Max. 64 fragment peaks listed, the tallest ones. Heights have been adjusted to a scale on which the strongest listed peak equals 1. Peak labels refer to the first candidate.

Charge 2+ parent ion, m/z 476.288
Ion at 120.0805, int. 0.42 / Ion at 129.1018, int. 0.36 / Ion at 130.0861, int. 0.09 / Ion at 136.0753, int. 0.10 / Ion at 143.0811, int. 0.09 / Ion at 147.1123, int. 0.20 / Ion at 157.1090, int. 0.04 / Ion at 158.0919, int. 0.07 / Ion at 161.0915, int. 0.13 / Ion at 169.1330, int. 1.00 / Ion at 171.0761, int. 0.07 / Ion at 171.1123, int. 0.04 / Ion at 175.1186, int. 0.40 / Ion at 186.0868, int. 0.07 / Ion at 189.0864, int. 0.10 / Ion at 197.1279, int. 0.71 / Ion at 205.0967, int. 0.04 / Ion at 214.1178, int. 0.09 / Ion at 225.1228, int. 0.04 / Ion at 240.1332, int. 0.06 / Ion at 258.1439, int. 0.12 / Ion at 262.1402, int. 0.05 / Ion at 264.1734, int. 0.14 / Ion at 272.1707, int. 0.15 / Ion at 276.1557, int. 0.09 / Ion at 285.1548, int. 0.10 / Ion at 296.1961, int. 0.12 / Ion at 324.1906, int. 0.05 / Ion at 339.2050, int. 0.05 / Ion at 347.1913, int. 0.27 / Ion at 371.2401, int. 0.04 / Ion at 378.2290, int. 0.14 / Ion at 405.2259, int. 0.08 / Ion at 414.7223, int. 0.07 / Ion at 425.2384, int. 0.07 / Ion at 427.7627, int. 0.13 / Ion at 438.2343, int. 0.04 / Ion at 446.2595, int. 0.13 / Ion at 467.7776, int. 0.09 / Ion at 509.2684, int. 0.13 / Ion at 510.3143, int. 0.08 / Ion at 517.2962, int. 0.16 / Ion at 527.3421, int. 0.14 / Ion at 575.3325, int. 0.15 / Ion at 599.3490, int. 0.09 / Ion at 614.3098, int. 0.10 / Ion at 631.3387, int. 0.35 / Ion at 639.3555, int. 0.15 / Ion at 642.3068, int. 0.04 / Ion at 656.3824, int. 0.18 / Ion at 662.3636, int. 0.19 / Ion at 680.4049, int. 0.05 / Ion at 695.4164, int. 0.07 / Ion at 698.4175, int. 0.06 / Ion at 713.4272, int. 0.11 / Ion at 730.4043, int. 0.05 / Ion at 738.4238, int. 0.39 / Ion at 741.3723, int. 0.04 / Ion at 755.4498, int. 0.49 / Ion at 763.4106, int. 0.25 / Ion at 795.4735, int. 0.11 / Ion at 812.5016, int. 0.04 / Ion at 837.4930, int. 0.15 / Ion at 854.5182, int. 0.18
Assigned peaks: 175.1186 y1, 272.1707 y2, 527.3421 y4, 264.1734 y4++, 656.3824 y5, 755.4498 y6, 378.2290 y6++, 854.5182 y7, 427.7627 y7++, 197.1279 b2, 296.1961 b3, 425.2384 b4, 680.4049 b6, 157.1090 y1-H2O, 158.0919 y1-NH3, 510.3143 y4-NH3, 639.3555 y5-NH3, 738.4238 y6-NH3, 837.4930 y7-NH3, 169.1330 a2, 467.7776 p-NH3++
Call: PVVEVRPR (confident)
PTMs: none
Elemental formula: C42H74N14O11
Matched intensity: 50%
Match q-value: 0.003
Protein match: Small ribosomal subunit protein uS7 (rpsG, H9UDA1)
Position in protein: 70-77
Observed mass: 950.561 Da

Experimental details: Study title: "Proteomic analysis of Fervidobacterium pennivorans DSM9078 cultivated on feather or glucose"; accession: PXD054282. The sample was obtained from Fervidobacterium pennivorans DSM 9078. Recorded for this sample: strain: DSM 9078; genome: CP003260. Proteolysis: trypsin. The instrument was Orbitrap Exploris 480.